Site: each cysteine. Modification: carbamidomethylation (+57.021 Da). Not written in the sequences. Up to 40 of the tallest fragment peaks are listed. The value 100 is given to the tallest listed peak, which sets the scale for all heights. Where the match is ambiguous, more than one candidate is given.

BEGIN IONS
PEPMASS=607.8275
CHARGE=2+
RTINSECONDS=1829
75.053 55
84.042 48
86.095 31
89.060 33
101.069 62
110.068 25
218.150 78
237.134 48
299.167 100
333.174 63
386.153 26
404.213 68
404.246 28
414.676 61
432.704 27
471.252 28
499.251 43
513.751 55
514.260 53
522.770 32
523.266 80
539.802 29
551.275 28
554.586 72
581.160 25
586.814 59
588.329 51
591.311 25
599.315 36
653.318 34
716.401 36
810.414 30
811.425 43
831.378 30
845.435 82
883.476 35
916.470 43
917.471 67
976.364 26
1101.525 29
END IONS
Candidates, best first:
1. LGQAEQALADAK (90%)
Mods: none
Molecular formula: C51H87N15O19
Calculated monoisotopic mass: 1213.6303 Da
Mass error: +8.4 ppm
Intensity explained: 48%
Protein match: Putative ankyrin repeat protein (L484_024564, W9RTB3)
Measured neutral mass: 1213.640 Da
Order taken from the database: A7-L8, A11-K12
Peak annotations: 86.10 is L/I immonium | 101.07 is Q immonium | 218.15 is y2 | 299.17 is b3 | 333.17 is y3 | 404.21 is y4 | 471.25 is a5 | 499.25 is b5 | 514.26 is y10-NH3²⁺ | 522.77 is y10²⁺ | 551.28 is y11²⁺ | 588.33 is y6 | 599.32 is parent-NH3²⁺ | 716.40 is y7 | 811.43 is b8 | 845.44 is y8 | 916.47 is y9

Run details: The sample originates from Morus alba. Recorded for this sample: material: suspension culture cells; extract: total protein, phenol extraction, tryptic digest. Peptides were produced with trypsin as the protease. Spectra were acquired by CID fragmentation; the instrument was 6550 iFunnel Q-TOF LC/MS.